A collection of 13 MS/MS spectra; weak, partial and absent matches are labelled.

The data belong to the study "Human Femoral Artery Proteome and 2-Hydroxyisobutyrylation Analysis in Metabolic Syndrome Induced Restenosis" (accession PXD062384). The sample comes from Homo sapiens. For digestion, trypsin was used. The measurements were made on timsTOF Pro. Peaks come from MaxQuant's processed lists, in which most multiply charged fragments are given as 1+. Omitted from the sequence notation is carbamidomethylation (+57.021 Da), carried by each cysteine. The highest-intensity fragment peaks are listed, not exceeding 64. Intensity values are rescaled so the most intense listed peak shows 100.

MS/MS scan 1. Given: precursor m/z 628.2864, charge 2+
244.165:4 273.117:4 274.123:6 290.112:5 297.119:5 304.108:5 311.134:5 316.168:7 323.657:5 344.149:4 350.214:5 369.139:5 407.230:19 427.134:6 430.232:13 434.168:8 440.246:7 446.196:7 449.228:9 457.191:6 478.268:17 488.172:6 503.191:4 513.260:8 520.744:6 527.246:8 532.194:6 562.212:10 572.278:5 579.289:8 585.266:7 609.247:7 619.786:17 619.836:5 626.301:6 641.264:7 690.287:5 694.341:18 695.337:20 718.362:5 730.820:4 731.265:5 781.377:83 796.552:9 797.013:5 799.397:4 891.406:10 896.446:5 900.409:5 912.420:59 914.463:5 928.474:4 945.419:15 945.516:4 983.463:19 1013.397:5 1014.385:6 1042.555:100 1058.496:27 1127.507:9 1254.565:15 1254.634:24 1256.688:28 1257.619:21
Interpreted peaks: 244.165 is y2 | 273.117 is b4 | 407.230 is y3 | 457.191 is b6-H2O | 478.268 is y4 | 694.341 is y6 | 781.377 is y7 | 912.420 is y8 | 983.463 is y9 | 1127.507 is y11
Likeliest peptide: GAGSAMSTDAYPK
Probability correct: 99%
Molecular formula: C52H82N14O20S
Calculated mass: 1254.5551 Da
From protein: Synaptosomal-associated protein 29 (SNAP29, O95721)

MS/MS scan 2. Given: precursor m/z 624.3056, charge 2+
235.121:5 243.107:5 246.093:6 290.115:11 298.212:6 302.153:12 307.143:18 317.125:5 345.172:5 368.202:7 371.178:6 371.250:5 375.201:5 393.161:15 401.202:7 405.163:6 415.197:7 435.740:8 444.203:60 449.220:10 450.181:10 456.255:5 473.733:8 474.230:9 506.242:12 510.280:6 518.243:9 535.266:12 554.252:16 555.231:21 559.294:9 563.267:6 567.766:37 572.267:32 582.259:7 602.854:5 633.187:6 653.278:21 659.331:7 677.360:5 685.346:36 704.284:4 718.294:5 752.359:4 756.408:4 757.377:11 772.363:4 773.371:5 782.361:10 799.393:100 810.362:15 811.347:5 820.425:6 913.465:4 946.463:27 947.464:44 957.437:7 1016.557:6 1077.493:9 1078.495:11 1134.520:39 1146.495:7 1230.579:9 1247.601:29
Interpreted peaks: 290.115 is y2-NH3 | 302.153 is b3 | 307.143 is y2 | 375.201 is internal FNI | 393.161 is internal MFN | 444.203 is y3 | 449.220 is b4 | 450.181 is internal GMFN | 473.733 is y7++ | 474.230 is y7++ 13C | 506.242 is internal MFNI | 554.252 is y4-H2O | 555.231 is y4-NH3 | 563.267 is b5 | 567.766 is y9++ | 572.267 is y4 | 659.331 is b6-NH3 | 685.346 is y5 | 782.361 is y6-NH3 | 799.393 is y6 | 946.463 is y7 | 1077.493 is y8 | 1078.495 is y8 13C | 1134.520 is y9 | 1247.601 is precursor
Likeliest peptide: LGMFNIQHCK
Probability correct: 99%
Molecular formula: C54H86N16O14S2
Calculated mass: 1246.5951 Da
From protein: Alpha-1-antitrypsin (SERPINA1, P01009)

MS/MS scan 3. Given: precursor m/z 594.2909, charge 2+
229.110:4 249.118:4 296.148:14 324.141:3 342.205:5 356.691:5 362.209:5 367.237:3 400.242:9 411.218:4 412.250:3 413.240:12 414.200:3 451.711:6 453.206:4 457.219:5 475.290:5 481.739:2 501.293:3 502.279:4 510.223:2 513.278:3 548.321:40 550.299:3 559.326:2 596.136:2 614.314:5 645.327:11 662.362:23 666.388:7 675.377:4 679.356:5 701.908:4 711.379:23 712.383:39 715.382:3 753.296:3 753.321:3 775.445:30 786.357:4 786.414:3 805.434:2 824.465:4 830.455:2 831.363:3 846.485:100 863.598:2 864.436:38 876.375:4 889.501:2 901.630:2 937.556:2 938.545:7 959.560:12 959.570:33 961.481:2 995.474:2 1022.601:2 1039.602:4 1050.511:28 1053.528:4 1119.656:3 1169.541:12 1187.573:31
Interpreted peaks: 296.148 is a2 | 324.141 is b2 | 510.223 is b3 | 550.299 is y4 | 753.321 is b5 | 864.436 is y6 | 1050.511 is y7 | 1187.573 is precursor
Likeliest peptide: HWWQDLFR
Probability correct: 90%
Molecular formula: C58H74N16O12
Calculated mass: 1186.5672 Da

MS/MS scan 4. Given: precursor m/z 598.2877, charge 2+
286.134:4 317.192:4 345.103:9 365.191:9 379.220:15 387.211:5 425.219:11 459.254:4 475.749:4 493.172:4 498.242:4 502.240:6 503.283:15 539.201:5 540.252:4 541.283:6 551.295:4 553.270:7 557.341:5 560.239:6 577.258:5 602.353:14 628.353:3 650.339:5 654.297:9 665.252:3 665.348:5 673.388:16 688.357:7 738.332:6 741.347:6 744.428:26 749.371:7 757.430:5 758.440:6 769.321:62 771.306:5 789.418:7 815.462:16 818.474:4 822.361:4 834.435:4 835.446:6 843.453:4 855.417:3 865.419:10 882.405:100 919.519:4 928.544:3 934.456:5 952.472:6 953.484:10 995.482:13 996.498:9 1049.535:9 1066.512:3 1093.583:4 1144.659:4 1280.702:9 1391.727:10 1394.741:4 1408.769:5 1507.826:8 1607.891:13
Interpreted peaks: 345.103 is internal DND | 425.219 is y3 | 498.242 is y8++ | 540.252 is y4 | 654.297 is y5 | 769.321 is y6 | 882.405 is y7 | 995.482 is y8 | 1066.512 is y9
Likeliest peptide: EAILDNDFMK
Probability correct: 99%
Molecular formula: C52H82N12O18S
Calculated mass: 1194.5591 Da
From protein: cGMP-dependent protein kinase 1 (PRKG1, Q13976)

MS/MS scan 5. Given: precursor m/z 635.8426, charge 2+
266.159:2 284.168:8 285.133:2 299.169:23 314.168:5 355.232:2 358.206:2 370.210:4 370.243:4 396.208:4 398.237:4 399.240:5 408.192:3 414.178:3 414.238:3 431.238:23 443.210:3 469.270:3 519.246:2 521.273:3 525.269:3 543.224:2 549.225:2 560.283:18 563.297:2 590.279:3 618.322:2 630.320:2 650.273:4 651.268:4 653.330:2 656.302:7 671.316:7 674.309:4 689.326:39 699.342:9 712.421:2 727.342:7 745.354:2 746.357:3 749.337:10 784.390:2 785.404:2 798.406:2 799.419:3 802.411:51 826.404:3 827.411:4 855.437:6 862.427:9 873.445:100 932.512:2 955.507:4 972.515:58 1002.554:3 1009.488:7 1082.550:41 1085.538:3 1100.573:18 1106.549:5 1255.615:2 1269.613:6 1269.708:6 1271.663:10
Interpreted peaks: 266.159 is y2-H2O | 284.168 is y2 | 285.133 is internal FH | 299.169 is b3 | 370.243 is a4 | 398.237 is b4 | 414.178 is internal EFH | 431.238 is y3 | 443.210 is internal ALEE | 469.270 is b5 | 519.246 is internal LEEF | 560.283 is y4 | 671.316 is y5-H2O | 689.326 is y5 | 784.390 is y6-H2O | 802.411 is y6 | 855.437 is y7-H2O | 873.445 is y7 | 955.507 is y8-NH3 | 972.515 is y8 | 1082.550 is y9-H2O | 1100.573 is y9 | 1106.549 is b10-H2O
Likeliest peptide: GLQVALEEFHK
Probability correct: 99%
Molecular formula: C58H91N15O17
Calculated mass: 1269.6717 Da
From protein: Retinoic acid receptor responder protein 2 (RARRES2, Q99969)

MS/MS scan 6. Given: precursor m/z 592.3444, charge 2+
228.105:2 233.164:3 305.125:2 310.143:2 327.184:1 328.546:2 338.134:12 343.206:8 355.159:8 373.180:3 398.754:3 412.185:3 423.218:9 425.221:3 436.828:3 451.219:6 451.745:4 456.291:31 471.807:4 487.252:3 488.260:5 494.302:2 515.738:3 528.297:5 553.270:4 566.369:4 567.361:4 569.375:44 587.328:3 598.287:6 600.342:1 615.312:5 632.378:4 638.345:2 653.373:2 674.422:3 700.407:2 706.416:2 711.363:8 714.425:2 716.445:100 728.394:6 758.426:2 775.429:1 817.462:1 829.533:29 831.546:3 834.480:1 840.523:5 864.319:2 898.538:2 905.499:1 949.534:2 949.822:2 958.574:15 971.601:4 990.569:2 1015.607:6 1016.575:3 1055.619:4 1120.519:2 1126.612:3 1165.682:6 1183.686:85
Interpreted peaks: 343.206 is y3 | 423.218 is b4-CH4SO | 456.291 is y4 | 569.375 is y5 | 598.287 is b5-NH3 | 615.312 is b5 | 711.363 is b6-NH3 | 728.394 is b6 | 1183.686 is precursor
Likeliest peptide: M(+15.99)EIPKLLPAR
Probability correct: 80%

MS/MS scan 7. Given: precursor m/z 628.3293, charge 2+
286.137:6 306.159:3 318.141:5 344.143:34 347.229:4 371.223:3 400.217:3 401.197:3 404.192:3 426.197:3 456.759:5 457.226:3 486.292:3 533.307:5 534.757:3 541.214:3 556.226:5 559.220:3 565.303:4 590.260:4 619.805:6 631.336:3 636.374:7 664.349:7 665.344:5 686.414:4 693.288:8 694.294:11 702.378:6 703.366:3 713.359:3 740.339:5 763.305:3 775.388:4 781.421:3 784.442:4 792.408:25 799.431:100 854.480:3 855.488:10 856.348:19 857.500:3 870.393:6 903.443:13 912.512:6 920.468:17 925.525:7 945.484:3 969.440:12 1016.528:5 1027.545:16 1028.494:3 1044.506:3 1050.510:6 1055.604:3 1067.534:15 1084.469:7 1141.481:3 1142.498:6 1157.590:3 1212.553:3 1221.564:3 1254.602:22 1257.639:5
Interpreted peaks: 344.143 is b3 | 400.217 is y7++ | 456.759 is y8++ | 457.226 is b4 | 619.805 is precursor-NH3++ | 631.336 is y5 | 702.378 is y6 | 740.339 is b7 | 781.421 is y7-H2O | 799.431 is y7 | 912.512 is y8 | 1027.545 is y9
Likeliest peptide: VEDLPADDILR
Probability correct: 99%
Molecular formula: C54H90N14O20
Calculated mass: 1254.6456 Da
From protein: Dysferlin (DYSF, O75923)

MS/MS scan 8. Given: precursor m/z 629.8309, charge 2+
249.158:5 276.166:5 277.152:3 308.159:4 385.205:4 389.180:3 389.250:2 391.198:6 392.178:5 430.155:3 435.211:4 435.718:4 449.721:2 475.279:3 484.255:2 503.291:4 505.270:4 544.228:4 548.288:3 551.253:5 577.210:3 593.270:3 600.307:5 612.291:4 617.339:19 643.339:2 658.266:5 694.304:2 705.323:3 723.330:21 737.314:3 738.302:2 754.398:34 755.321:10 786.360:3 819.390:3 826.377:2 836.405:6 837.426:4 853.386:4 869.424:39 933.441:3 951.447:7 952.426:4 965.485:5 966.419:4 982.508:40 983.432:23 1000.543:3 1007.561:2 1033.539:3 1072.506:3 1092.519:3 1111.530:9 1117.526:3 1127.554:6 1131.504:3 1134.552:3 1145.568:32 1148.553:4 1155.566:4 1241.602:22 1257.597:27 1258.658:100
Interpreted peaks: 249.158 is a2 | 276.166 is y2 | 277.152 is b2 | 389.250 is y3 | 392.178 is internal YLD | 435.211 is y7++ | 503.291 is y4 | 505.270 is b4 | 600.307 is y5-NH3 | 617.339 is y5 | 754.398 is y6 | 853.386 is b7-NH3 | 869.424 is y7 | 965.485 is b8-H2O | 982.508 is y8 | 1127.554 is y9-H2O | 1145.568 is y9 | 1258.658 is precursor
Likeliest peptide: LYLDHNNLTR
Probability correct: 99%
Molecular formula: C55H87N17O17
Calculated mass: 1257.6466 Da
From protein: Fibromodulin (FMOD, Q06828)

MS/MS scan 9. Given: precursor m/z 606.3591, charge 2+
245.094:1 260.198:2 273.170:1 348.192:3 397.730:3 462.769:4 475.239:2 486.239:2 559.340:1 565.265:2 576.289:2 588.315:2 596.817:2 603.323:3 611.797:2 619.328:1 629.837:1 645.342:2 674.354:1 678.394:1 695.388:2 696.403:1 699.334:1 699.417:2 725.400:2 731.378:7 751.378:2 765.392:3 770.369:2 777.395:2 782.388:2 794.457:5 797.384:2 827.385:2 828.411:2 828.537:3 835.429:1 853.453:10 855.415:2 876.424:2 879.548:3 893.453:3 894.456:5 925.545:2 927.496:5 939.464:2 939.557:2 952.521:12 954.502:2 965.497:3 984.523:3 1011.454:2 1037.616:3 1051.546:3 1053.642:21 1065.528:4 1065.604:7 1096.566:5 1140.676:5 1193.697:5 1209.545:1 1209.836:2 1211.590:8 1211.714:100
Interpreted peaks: 260.198 is y2 | 559.340 is y5 | 695.388 is internal PQLREA | 765.392 is b7-NH3 | 828.537 is y7 | 853.453 is b8 | 939.557 is y8-NH3 | 952.521 is b9 | 1037.616 is a10 | 1053.642 is y9 | 1065.604 is b10 | 1140.676 is y10 | 1211.714 is precursor
Likeliest peptide: ASPQLREAVLK
Probability correct: 99%
Molecular formula: C53H94N16O16
Calculated mass: 1210.7034 Da
From protein: Collagen alpha-3(VI) chain (COL6A3, P12111)

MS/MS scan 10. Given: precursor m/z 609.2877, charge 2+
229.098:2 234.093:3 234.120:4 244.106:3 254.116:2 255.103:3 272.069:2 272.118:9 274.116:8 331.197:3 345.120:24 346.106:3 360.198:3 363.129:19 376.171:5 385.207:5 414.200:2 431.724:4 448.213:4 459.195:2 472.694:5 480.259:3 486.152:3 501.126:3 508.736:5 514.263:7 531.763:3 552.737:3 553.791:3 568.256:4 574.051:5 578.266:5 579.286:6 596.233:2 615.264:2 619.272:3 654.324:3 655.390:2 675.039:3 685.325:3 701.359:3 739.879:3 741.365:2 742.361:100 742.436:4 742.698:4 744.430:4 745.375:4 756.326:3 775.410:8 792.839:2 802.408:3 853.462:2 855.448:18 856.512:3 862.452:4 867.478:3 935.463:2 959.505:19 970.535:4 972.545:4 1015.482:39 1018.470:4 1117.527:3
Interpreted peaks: 345.120 is b3-H2O | 363.129 is b3 | 376.171 is internal PMF | 514.263 is y4 | 742.361 is y6 | 855.448 is y7 | 1015.482 is y8
Likeliest peptide: TTCLPMFGYK
Probability correct: 90%
Molecular formula: C55H84N12O15S2
Calculated mass: 1216.5621 Da
From protein: Integrin beta-3 (ITGB3, P05106)

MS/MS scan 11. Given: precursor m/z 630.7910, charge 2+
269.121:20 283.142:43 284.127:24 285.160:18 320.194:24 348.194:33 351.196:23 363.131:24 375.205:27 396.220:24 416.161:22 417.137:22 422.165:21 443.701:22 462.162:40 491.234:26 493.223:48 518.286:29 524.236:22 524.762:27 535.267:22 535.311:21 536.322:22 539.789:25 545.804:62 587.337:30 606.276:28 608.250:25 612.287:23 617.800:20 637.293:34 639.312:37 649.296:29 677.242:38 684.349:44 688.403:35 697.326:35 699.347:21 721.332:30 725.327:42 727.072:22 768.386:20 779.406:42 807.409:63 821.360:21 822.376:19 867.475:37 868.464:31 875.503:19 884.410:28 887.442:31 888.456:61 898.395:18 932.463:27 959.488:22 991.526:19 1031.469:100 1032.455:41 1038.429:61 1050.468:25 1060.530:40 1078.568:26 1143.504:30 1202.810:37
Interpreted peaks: 493.223 is y3 | 608.250 is y4 | 721.332 is y5 | 884.410 is y6 | 1031.469 is y7
Likeliest peptide: TQFYIDWCK
Probability correct: 85%
Molecular formula: C59H81N13O16S
Calculated mass: 1259.5645 Da
From protein: Epsilon-sarcoglycan (SGCE, O43556)

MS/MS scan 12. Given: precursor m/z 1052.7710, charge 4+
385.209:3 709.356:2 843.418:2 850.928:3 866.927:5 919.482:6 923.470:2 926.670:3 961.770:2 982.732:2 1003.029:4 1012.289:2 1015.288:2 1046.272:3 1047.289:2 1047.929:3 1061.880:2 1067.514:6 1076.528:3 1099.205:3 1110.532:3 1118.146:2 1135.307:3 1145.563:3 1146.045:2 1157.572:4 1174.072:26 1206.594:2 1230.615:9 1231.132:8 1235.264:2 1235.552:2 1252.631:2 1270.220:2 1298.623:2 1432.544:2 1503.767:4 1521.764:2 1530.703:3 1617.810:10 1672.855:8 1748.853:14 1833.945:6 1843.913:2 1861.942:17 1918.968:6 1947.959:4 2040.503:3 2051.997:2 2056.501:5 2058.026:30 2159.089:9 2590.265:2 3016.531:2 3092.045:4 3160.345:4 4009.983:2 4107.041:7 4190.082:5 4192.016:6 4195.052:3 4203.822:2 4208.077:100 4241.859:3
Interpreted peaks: no ion series assigned
Likeliest peptide: no peptide assigned

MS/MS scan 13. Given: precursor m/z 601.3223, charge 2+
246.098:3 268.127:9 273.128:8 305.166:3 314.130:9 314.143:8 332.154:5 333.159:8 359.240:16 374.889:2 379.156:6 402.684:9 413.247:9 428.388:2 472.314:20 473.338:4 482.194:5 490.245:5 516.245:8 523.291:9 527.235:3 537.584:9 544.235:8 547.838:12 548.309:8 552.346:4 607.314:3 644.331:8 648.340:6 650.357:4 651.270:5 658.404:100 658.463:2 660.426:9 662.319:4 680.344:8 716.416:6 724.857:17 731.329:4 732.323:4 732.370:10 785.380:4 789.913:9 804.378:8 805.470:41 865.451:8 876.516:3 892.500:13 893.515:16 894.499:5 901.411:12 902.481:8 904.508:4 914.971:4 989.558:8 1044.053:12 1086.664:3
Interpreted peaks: 359.240 is y3 | 379.156 is b4-H2O | 516.245 is a5 | 544.235 is b5 | 658.404 is y5 | 805.470 is y6 | 892.500 is y7 | 989.558 is y8
Likeliest peptide: (-17.03)-QTPSFWILAR
Probability correct: 99%
Molecular formula: C58H84N14O14
Calculated mass: 1200.6291 Da
From protein: NEDD8-activating enzyme E1 regulatory subunit (NAE1, Q13564)